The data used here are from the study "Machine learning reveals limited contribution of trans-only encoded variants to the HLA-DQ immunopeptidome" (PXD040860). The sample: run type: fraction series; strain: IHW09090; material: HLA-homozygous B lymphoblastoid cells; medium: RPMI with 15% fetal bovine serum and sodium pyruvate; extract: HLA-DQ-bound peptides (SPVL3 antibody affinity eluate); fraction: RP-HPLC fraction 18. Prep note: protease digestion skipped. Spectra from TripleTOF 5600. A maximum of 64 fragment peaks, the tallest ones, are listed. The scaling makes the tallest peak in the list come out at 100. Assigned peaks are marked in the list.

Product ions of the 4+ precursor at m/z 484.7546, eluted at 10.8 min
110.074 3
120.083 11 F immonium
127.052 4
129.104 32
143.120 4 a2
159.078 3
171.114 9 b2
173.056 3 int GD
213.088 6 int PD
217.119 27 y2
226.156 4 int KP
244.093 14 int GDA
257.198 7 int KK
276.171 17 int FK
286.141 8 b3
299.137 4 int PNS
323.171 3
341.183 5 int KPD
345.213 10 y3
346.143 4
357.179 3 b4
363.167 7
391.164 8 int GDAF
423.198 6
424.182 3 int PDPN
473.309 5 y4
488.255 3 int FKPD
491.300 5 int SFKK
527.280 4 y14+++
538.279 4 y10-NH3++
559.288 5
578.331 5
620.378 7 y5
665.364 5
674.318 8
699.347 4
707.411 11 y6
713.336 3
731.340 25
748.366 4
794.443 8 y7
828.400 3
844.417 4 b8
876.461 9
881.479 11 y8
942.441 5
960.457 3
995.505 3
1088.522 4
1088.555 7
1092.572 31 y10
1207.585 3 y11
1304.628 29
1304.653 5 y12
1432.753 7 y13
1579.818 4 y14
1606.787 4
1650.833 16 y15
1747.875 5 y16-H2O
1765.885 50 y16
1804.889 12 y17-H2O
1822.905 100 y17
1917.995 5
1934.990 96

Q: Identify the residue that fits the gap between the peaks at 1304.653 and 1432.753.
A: The gap comes to 128.100. The residue that fits is lysine (K), residue mass 128.095.

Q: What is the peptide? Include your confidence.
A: LGDAFKPDPNSSSFKKPT (99%)

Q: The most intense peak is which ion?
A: Peak at m/z 1822.905, assigned y17: the last 17 residues (GDAFKPDPNSSSFKKPT), charge 1+.

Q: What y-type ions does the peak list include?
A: y2, y3, y4, y5, y6, y7, y8, y10, y11, y12, y13, y14, y15, y16 and y17.

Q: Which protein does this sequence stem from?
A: TNF receptor-associated factor 3 (TRAF3, Q13114), residues 508 to 525.